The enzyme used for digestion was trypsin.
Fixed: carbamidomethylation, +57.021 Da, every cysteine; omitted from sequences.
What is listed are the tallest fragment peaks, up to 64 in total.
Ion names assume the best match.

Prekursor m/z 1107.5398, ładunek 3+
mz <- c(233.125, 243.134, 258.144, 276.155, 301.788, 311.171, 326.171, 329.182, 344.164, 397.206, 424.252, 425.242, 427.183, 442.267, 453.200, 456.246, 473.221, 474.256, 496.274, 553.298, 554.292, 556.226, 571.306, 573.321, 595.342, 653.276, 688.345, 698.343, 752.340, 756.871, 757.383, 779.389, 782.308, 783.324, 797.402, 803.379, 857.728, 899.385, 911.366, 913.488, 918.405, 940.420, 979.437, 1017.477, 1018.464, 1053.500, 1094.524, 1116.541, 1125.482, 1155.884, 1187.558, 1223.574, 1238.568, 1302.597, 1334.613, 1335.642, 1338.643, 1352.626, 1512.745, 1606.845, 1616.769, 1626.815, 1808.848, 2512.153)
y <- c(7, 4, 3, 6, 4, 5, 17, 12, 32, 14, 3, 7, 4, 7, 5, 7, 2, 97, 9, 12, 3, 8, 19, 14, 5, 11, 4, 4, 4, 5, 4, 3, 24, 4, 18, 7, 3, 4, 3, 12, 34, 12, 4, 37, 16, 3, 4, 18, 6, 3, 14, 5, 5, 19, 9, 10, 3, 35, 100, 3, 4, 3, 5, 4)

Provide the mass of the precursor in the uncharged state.
3319.598 Da = 3 × (m/z − 1.00728).

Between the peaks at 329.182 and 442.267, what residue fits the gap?
Here the gap is 113.085, a match for leucine or isoleucine (L/I) with its residue mass of 113.084.

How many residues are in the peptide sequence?
It contains 30 residues.

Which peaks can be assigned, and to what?
276.155 y2, 474.256 y4, 573.321 y5, 688.345 y6, 803.379 y7, 918.405 y8, 1017.477 y9, 1116.541 y10, 1187.558 y11, 1302.597 y12, 1512.745 y14, 756.871 y14++, 329.182 b3, 442.267 b4, 571.306 b5, 797.402 b7, 1094.524 b10, 1223.574 b11, 1352.626 b12, 1808.848 b16, 258.144 y2-H2O, 456.246 y4-H2O, 311.171 b3-H2O, 424.252 b4-H2O, 425.242 b4-NH3, 553.298 b5-H2O, 554.292 b5-NH3, 779.389 b7-H2O, 1334.613 b12-H2O, 243.134 LE internal, 326.171 EPV internal, 344.164 PVM[Oxidation] internal, 397.206 PLDA internal, 427.183 EPEA internal, 453.200 EPEP internal, 496.274 PLDAV internal, 556.226 PEAEE internal, 595.342 PLDAVV internal, 653.276 PEPEAE internal

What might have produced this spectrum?
QSILEPEPEAEEPVM[Oxidation]LPLDAVVDDDVPTEK
ID confidence: 99%
Also possible: nothing close

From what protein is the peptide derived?
BTB domain-containing protein (SMACR_07310, A0A8S8ZHR1), residues 431 to 460.

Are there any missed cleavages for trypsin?
No, none.

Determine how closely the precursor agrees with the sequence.
The deviation from the calculated m/z of 1107.5374 is +2.1 ppm.